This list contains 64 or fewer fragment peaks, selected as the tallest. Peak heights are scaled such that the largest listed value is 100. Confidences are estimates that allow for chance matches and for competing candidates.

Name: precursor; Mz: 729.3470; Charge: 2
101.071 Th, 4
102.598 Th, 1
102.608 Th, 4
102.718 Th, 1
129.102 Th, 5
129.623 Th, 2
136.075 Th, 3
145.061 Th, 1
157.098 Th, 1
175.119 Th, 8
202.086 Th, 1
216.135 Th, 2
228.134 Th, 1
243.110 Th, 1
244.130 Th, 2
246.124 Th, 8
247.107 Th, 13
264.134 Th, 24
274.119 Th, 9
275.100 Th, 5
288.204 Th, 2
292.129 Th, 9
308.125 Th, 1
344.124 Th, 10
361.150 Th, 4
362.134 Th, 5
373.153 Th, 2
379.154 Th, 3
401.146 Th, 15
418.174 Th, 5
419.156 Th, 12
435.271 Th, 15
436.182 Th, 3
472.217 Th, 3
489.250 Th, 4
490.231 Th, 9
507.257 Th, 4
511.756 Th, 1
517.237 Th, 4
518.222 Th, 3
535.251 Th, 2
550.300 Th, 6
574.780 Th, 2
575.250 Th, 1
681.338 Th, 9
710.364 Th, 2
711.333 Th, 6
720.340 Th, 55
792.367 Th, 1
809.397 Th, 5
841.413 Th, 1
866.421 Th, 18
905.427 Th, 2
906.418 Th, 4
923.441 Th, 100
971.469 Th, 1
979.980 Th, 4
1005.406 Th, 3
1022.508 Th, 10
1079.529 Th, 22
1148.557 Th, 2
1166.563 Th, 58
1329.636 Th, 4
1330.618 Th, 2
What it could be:
1. QYSGVGGQMDFIR	0.99
Mods: none
Formula: C63H96N18O20S
Calculated mass: 1456.6769 Da
Precursor error: +1.7 ppm
Share of listed intensity explained: 82%
Bond coverage: 12 of 12
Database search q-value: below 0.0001
Taxon: Cellulophaga lytica
Neutral mass: 1456.679 Da
Peak annotations:
101.071 Th, 4 (a1)
102.598 Th, 1 (none)
102.608 Th, 4 (none)
102.718 Th, 1 (none)
129.102 Th, 5 (GV-CO internal)
129.623 Th, 2 (none)
136.075 Th, 3 (imm(Y))
145.061 Th, 1 (SG internal)
157.098 Th, 1 (GV internal)
175.119 Th, 8 (y1)
202.086 Th, 1 (none)
216.135 Th, 2 (none)
228.134 Th, 1 (none)
243.110 Th, 1 (GGQ internal)
244.130 Th, 2 (SGV internal)
246.124 Th, 8 (none)
247.107 Th, 13 (none)
264.134 Th, 24 (a2)
274.119 Th, 9 (b2-H2O)
275.100 Th, 5 (b2-NH3)
288.204 Th, 2 (y2)
292.129 Th, 9 (b2)
308.125 Th, 1 (YSG internal)
344.124 Th, 10 (none)
361.150 Th, 4 (b3-H2O)
362.134 Th, 5 (b3-NH3)
373.153 Th, 2 (none)
379.154 Th, 3 (none)
401.146 Th, 15 (none)
418.174 Th, 5 (b4-H2O)
419.156 Th, 12 (b4-NH3)
435.271 Th, 15 (y3)
436.182 Th, 3 (b4)
472.217 Th, 3 (none)
489.250 Th, 4 (none)
490.231 Th, 9 (none)
507.257 Th, 4 (a5)
511.756 Th, 1 (y9 2+)
517.237 Th, 4 (b5-H2O)
518.222 Th, 3 (b5-NH3)
535.251 Th, 2 (b5)
550.300 Th, 6 (y4)
574.780 Th, 2 (y11-H2O 2+)
575.250 Th, 1 (b6-NH3)
681.338 Th, 9 (y5)
710.364 Th, 2 (none)
711.333 Th, 6 (none)
720.340 Th, 55 (prec-H2O 2+)
792.367 Th, 1 (y6-NH3)
809.397 Th, 5 (y6)
841.413 Th, 1 (none)
866.421 Th, 18 (y7)
905.427 Th, 2 (y8-H2O)
906.418 Th, 4 (y8-NH3)
923.441 Th, 100 (y8)
971.469 Th, 1 (none)
979.980 Th, 4 (none)
1005.406 Th, 3 (b10-H2O)
1022.508 Th, 10 (y9)
1079.529 Th, 22 (y10)
1148.557 Th, 2 (y11-H2O)
1166.563 Th, 58 (y11)
1329.636 Th, 4 (y12)
1330.618 Th, 2 (none)

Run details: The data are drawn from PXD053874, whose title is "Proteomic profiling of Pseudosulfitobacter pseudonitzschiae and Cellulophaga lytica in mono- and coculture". Organisms in this study: Cellulophaga lytica and Pseudosulfitobacter pseudonitzschiae. The sample: material: cells from agar colonies; medium: RMAR agar (1.2% agar). Protease for the digest: trypsin. Measured on Orbitrap Exploris 480 (HCD).